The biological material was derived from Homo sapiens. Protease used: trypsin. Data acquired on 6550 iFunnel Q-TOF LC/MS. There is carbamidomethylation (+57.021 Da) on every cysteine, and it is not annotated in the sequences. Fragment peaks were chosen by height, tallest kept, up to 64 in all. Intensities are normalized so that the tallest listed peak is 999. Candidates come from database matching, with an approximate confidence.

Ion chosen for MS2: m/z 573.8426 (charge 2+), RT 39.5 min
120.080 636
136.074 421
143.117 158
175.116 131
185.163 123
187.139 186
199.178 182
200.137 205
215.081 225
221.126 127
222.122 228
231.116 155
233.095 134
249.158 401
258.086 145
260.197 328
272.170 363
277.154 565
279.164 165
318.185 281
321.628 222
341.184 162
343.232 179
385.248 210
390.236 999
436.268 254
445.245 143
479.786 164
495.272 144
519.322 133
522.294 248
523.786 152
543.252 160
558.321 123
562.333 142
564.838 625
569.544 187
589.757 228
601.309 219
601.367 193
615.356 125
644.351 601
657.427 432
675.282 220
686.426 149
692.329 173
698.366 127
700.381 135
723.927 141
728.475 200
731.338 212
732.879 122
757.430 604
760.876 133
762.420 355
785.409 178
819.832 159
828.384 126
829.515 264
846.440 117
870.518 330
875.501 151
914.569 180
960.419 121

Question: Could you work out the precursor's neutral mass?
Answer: Neutral mass: 1145.671 Da; formula: (m/z − 1.00728) × 2.

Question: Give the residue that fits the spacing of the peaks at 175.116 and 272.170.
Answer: The difference is 97.054, which corresponds to proline (P), residue mass 97.053.

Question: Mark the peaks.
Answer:
175.12 → y1
272.17 → y2
644.35 → y5
757.43 → y6
870.52 → y7
277.15 → b2
390.24 → b3
762.42 → b6
875.50 → b7
249.16 → a2
136.07 → imm Y

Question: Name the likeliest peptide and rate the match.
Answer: LYLIQMIPR (prob. 90%)

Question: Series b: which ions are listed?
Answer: b2, b3, b6 and b7.

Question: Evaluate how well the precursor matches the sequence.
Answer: m/z calculated: 573.8388. Resulting error: +6.6 ppm.

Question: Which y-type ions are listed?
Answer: y1, y2, y5, y6 and y7.